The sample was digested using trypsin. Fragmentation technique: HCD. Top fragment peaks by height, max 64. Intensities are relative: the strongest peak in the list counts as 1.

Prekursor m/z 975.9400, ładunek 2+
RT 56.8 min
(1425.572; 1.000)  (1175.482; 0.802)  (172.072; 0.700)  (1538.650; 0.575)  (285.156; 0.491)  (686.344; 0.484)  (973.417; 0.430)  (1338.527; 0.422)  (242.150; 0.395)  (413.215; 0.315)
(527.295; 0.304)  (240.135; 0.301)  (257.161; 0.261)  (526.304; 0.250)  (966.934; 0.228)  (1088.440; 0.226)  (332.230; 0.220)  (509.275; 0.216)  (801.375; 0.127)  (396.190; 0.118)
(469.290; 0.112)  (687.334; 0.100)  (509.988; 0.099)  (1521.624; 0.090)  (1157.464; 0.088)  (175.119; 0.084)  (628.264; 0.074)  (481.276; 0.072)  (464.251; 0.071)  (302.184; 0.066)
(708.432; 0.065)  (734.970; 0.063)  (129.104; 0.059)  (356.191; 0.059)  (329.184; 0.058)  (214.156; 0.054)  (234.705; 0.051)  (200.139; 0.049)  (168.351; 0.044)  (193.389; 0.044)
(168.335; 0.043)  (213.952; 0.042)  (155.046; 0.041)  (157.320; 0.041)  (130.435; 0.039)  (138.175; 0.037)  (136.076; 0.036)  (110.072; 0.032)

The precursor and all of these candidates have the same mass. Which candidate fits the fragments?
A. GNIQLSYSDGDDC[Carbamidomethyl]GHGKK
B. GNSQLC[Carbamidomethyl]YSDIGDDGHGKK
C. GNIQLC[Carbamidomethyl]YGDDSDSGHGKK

A
How many b and y ions match? 14 for A, 5 for B and 9 for C.

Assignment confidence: near certain, 99%
Peaks accounted for:
y3 332.230
y4 469.290
y6 686.344
y7 801.375
y9 973.417
y10 1088.440
y11 1175.482
y12 1338.527
y14 1538.650
b2 172.072
b3 285.156
b4 413.215
b5 526.304
b13 1425.572
y1-H2O 129.104
y11-H2O 1157.464
y14-NH3 1521.624
b2-NH3 155.046
b4-NH3 396.190
b5-NH3 509.275
a3 257.161
prec-H2O(2+) 966.934
internal IQ-CO 214.156
internal IQ 242.150
internal QLS 329.184
internal NIQ 356.191
immonium H 110.072
immonium Y 136.076